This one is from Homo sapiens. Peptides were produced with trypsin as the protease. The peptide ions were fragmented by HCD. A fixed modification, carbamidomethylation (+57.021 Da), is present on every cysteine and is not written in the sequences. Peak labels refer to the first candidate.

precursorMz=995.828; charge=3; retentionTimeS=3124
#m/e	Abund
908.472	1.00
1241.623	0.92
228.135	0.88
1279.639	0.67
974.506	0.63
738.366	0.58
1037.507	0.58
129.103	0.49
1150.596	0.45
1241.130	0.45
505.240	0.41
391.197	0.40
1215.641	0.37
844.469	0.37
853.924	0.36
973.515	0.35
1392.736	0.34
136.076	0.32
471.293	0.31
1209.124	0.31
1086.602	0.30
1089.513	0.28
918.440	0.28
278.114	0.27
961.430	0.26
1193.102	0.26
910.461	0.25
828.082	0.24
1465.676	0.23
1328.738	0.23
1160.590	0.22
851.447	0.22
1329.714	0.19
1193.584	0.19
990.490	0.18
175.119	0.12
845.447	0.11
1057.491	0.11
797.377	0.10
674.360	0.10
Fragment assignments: y1 +R 175.119, y6 738.366, y7 +I 851.447, y8 +G 908.472, y9 +E 1037.507, y10 +L 1150.596, y11 +E 1279.639, y12 +I 1392.736, y22++ 1241.130, b2 +LN 228.135, b3 +Y 391.197, b4 +N 505.240, b9 1057.491, b13 1465.676, b14++ +K 797.377, b15++ +I 853.924, b16++ +E 918.440, y8-CH4SO 844.469, y9-CH4SO 973.515, y10-CH4SO 1086.602, y11-CH4SO 1215.641, y22-CH4SO++ 1209.124, internal NY 278.114, Y immonium 136.076, y22++ iso1 1241.623
Sequence: LNYNPPKDDGSTYKIELEGISVM(ox)VMR (toss-up, 55%) or LNYNPPKDDGSTYKIELEGISVMVM(ox)R (toss-up, 40%)
Protein: Gigaxonin (GAN, Q9H2C0) | Position in protein: 59-84 | Organism: Homo sapiens | Neutral mass: 2984.462 Da